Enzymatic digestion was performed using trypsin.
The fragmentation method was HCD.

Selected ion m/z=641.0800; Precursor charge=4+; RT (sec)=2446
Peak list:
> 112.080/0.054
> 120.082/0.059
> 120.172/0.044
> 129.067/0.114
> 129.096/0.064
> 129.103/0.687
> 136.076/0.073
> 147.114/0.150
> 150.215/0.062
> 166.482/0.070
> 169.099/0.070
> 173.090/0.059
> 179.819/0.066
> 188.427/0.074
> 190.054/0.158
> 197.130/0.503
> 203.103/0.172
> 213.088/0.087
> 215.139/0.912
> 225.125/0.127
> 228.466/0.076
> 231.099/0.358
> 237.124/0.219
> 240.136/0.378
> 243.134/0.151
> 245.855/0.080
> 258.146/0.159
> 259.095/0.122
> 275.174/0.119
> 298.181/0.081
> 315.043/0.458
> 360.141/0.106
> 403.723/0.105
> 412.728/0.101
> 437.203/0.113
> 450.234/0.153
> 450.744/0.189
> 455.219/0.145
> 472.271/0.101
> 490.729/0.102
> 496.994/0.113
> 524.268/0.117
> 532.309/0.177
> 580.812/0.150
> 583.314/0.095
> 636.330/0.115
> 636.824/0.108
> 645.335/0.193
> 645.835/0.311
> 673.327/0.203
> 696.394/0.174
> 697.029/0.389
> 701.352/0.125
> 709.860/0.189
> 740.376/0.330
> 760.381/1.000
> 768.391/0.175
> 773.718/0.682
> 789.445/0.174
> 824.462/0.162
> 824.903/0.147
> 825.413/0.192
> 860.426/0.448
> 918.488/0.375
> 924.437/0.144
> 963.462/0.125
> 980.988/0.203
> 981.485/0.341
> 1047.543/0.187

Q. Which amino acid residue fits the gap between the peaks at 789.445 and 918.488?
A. That is a gap of 129.043, so it matches glutamate (E) (residue mass 129.043).

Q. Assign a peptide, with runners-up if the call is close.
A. ELTEKLQAETEELEEEKSGLQK (confidence 0.99)

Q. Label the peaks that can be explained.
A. 760.381 -> y13^2, 215.139 -> a2, 129.103 -> y1-H2O, 773.718 -> y20^3, 860.426 -> y15^2, 697.029 -> y18^3, 918.488 -> y8, 231.099 -> internal TE, 981.485 -> y17^2 iso1, 980.988 -> y17^2, 645.335 -> y11^2, 450.744 -> y8-H2O^2, 709.860 -> y12^2, 1047.543 -> y9, 532.309 -> y5, 696.394 -> b6-H2O, 789.445 -> y7, 203.103 -> internal TE-CO, 824.462 -> b7-H2O, 258.146 -> y2-NH3, 243.134 -> b2, 580.812 -> y10^2, 147.114 -> y1, 824.903 -> y14^2, 455.219 -> b4-H2O, 924.437 -> y16^2, 225.125 -> b2-H2O, 701.352 -> b12^2, 259.095 -> internal EE, 275.174 -> y2, 524.268 -> y9^2, 636.330 -> y11-H2O^2, 636.824 -> b11^2, 360.141 -> internal ETE, 412.728 -> b7-H2O^2, 583.314 -> b5-H2O, 213.088 -> internal TE-H2O

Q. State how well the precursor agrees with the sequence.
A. The m/z should be 641.0762 in theory, so the error is +6.0 ppm.

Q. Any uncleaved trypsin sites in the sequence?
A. Yes; the enzyme missed 2, after K5 and K17.